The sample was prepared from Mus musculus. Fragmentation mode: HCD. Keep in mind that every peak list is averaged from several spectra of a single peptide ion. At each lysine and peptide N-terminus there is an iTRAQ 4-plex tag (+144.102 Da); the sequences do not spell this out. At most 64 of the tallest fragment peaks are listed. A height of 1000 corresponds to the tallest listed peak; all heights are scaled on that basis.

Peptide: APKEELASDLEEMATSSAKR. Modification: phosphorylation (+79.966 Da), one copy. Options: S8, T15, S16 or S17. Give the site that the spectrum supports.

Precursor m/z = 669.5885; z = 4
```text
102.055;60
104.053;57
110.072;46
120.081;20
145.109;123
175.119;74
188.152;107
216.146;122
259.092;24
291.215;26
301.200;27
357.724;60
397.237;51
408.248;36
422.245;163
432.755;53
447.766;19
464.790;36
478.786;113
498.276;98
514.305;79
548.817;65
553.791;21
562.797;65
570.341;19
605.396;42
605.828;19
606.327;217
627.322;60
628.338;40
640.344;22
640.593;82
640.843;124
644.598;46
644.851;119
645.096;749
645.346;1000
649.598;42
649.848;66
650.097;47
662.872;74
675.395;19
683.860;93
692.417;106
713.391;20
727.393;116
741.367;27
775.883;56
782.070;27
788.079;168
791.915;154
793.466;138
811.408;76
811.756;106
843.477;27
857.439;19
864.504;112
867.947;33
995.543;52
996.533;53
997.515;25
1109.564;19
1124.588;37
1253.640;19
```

APKEELAS(+79.97)DLEEMATSSAKR, with S8 as the site. Agreement with y8++ at 498.276, y6+ at 793.466 and y7+ at 864.504 is found for S8 but not for T15. Compatible with y5+ at 692.417, y6+ at 793.466 and y7+ at 864.504: S8. Not compatible: S16. With the modification on S8 there is a fit to y5+ at 692.417, y6+ at 793.466 and y7+ at 864.504; with it on S17 there is not.

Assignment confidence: 99%
Assignments:
immonium E: 102.06
immonium M: 104.05
cleaved tag: 145.11
y1+: 175.12
a1+: 188.15
b1+: 216.15
internal EE: 259.09
b4++: 357.72
y6++: 397.24
b5++: 422.25
y7++: 432.76
b6++: 478.79
y8++: 498.28
b7++: 514.31
b8-H3PO4++: 548.82
y9-H2O++: 553.79
y9++: 562.80
b9-H3PO4++: 606.33
y10++: 627.32
internal PKEE: 628.34
parent-H3PO4++++: 645.10
parent-H3PO4++++ isotope: 645.35
b10-H3PO4++: 662.87
y5-NH3+: 675.40
y11++: 683.86
y5+: 692.42
b11-H3PO4++: 727.39
y12++: 741.37
y13-H3PO4++: 775.88
b12-H3PO4++: 791.92
y6+: 793.47
y14-H3PO4++: 811.41
b5+: 843.48
b13-H3PO4++: 857.44
y7+: 864.50
y15-H3PO4++: 867.95
y8+: 995.54
y8+ isotope: 996.53
y9+: 1124.59
y10+: 1253.64